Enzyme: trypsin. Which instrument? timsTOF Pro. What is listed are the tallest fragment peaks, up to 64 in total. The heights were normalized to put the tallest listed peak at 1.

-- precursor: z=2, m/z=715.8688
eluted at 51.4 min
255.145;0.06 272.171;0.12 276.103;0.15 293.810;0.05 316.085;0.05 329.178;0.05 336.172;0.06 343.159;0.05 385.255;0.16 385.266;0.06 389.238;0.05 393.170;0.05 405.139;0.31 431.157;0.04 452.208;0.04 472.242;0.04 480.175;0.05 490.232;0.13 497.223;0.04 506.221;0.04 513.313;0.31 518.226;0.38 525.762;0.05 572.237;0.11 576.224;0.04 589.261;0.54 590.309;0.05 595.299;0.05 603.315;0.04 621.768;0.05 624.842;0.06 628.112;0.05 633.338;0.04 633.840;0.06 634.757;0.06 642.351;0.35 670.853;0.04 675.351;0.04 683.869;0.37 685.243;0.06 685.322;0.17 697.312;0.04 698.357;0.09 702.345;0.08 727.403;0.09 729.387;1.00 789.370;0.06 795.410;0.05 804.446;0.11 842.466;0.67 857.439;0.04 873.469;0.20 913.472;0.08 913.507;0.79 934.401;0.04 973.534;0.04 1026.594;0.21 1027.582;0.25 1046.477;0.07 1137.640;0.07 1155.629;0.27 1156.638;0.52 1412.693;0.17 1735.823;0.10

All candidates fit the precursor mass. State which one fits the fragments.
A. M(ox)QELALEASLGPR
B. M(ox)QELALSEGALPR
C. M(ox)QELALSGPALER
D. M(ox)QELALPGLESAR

B

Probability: 99%
Fragment ions:
y2 272.17
y3 385.26
y5 513.31
y6 642.35
y7 729.39
y8 842.47
y9 913.51
y10 1026.59
y11 1155.63
b2 276.10
b3 405.14
b4 518.23
b5 589.26
b6 702.35
b7 789.37
b10 1046.48
y2-NH3 255.15
y12-H2O++ 633.34
y12-NH3++ 633.84
b5-NH3 572.24
b6-NH3 685.32
a4 490.23
prec-CH4SO++ 683.87